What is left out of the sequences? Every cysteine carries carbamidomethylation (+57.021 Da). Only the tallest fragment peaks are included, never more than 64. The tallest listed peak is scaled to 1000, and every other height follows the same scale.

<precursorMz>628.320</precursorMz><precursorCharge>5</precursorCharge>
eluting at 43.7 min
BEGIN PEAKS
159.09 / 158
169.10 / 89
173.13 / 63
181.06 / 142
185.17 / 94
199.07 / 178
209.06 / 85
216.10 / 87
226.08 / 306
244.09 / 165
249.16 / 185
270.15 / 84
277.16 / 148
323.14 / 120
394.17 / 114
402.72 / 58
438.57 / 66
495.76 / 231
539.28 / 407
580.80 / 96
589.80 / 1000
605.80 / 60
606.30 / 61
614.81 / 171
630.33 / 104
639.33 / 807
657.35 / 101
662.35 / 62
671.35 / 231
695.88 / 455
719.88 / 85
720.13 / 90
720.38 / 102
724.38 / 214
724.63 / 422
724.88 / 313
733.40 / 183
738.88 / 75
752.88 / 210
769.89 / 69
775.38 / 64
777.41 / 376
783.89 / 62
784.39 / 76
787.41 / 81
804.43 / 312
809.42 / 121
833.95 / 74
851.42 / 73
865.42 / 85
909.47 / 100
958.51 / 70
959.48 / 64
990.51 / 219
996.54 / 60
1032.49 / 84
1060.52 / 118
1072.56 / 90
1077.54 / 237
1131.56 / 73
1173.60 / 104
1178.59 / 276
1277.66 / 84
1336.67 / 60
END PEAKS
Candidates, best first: {"ENPATNWRSKDTAIYLVTSWASRGGTQK": 0.90}
PTMs: none
Elemental formula: C137H213N41O44
Monoisotopic mass: 3136.5690 Da
Explained intensity: 65%
Bonds covered: 11 of 27
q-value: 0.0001
Protein: Exportin-2 (Cse1, Q9XZU1)
Position in protein: 421-448
Measured neutral mass: 3136.564 Da
Ion assignments: imm(W) (159.09), internal PA (169.10), a2 (216.10), b2-18 (226.08), b2 (244.09), internal IY-28 (249.16), internal PAT (270.15), internal IY (277.16), b3-18 (323.14), b4-18 (394.17), y8^2+ (402.72), y9^2+ (495.76), y10^2+ (539.28), y11-18^2+ (580.80), y11^2+ (589.80), y12-18^2+ (630.33), y12^2+ (639.33), y13^2+ (695.88), y7 (733.40), y14^2+ (777.41), b14-18^2+ (783.89), b14-17^2+ (784.39), y8-17 (787.41), y8 (804.43), y15^2+ (833.95), b15-18^2+ (865.42), y24^3+ (909.47), y9 (990.51), y10-17 (1060.52), y10 (1077.54), y11 (1178.59), y12 (1277.66)

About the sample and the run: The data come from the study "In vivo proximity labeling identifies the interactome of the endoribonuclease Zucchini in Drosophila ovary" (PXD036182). Material from Drosophila melanogaster was analysed. TurboID proximity labeling in Drosophila ovaries was used to map the proximal proteome of the piRNA biogenesis endoribonuclease Zucchini (Zuc). Biotinylated peptides from ovaries expressing Zuc-TurboID were compared with a control TurboID construct, here a nuclear export signal (NES) TurboID. Recorded for this sample: material: ovary; genotype: transgenic Zucchini-TurboID; treatment: bait: Zucchini-TurboID; extract: streptavidin-enriched biotinylated peptides. Proteolytic enzyme: trypsin. Fragmentation: HCD; instrument: Orbitrap Eclipse.